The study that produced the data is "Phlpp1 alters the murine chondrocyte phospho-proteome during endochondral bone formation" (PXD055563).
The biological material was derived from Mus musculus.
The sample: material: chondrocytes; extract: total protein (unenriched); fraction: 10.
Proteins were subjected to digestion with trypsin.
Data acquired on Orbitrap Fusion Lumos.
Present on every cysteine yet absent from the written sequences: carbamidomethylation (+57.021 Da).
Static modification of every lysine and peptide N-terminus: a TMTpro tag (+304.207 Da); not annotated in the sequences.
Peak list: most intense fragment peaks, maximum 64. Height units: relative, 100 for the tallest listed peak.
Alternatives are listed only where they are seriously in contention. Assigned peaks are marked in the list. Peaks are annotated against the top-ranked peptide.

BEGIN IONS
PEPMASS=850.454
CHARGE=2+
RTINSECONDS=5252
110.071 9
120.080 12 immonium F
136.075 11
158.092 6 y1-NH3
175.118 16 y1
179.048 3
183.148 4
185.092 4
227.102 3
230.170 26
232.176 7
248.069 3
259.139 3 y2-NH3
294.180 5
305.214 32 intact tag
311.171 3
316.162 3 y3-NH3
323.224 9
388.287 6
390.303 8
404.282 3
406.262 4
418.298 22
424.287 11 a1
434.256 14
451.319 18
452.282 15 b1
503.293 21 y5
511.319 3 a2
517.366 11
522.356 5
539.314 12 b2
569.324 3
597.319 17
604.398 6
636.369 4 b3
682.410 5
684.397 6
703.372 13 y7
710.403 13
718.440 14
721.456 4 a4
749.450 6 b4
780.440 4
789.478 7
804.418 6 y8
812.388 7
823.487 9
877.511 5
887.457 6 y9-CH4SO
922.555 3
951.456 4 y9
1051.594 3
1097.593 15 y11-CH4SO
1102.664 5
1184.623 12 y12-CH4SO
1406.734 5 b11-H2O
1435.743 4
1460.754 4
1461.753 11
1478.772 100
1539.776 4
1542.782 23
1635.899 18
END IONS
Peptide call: FSPLM[Oxidation]TAEGLGTR (0.99)
Modifications: oxidation on M5
Chemical formula: C68[13C]7H123N17[15N]2O23S
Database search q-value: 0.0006
Protein match: Pyridoxal-dependent decarboxylase domain-containing protein 1 (Pdxdc1, Q99K01)
Observed mass: 1698.893 Da
Residues whose order the peaks leave open: A7-E8, G9-T12